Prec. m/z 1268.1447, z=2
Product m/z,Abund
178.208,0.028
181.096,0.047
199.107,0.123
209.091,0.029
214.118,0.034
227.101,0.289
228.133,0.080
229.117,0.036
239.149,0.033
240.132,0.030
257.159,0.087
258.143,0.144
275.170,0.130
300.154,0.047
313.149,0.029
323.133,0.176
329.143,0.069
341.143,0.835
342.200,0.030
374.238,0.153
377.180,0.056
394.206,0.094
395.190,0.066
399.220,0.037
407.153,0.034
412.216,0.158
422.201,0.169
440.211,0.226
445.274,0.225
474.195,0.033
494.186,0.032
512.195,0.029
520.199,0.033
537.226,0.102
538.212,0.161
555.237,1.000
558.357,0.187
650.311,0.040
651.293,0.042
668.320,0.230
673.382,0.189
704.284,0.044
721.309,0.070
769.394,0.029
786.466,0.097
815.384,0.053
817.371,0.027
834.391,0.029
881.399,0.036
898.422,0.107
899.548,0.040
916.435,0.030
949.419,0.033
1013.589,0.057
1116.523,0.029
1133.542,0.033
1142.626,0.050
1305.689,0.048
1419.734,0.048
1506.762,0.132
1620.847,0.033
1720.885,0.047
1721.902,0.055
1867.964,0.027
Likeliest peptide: (+26.02)-EANVDLFTLSNYENLLDLAVQK (confidence 0.85)
Mods: an acetaldehyde adduct on the N-terminus | Error: -6.1 ppm | Bond coverage: 19 of 21 | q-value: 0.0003 | Protein: Orotate phosphoribosyltransferase (pyrE, A5FGN8) | Protein positions: 169-190 | Protein's organism: Flavobacterium johnsoniae | Measured neutral mass: 2534.275 Da | Order not fixed by the main ion series: E1-A2, Q21-K22
Marked peaks: [(199.107, "a2"), (209.091, "b2-H2O"), (214.118, "internal NV"), (227.101, "b2"), (228.133, "internal NL"), (229.117, "internal DL"), (257.159, "y2-H2O"), (258.143, "y2-NH3"), (275.170, "y2"), (300.154, "internal DLA"), (313.149, "a3"), (323.133, "b3-H2O"), (329.143, "internal NVD"), (341.143, "b3"), (342.200, "internal LLD"), (374.238, "y3"), (399.220, "internal DLAV"), (407.153, "internal NYE"), (412.216, "a4"), (422.201, "b4-H2O"), (440.211, "b4"), (445.274, "y4"), (494.186, "internal SNYE"), (537.226, "b5-H2O"), (538.212, "b5-NH3"), (555.237, "b5"), (558.357, "y5"), (650.311, "b6-H2O"), (651.293, "b6-NH3"), (668.320, "b6"), (673.382, "y6"), (786.466, "y7"), (815.384, "b7"), (898.422, "b8-H2O"), (899.548, "y8"), (916.435, "b8"), (1013.589, "y9"), (1142.626, "y10"), (1305.689, "y11"), (1419.734, "y12"), (1506.762, "y13"), (1720.885, "y15"), (1721.902, "y15 isotope"), (1867.964, "y16")]

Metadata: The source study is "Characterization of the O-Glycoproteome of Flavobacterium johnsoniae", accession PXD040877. The sample was taken from Flavobacterium johnsoniae UW101. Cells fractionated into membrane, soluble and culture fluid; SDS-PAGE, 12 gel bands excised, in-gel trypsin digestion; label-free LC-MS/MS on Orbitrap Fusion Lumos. The sample: strain: UW101; material: soluble fraction; extract: SDS-PAGE gel bands, trypsin digest. Digestion protease: trypsin. What were the spectra measured on? Orbitrap Fusion Lumos.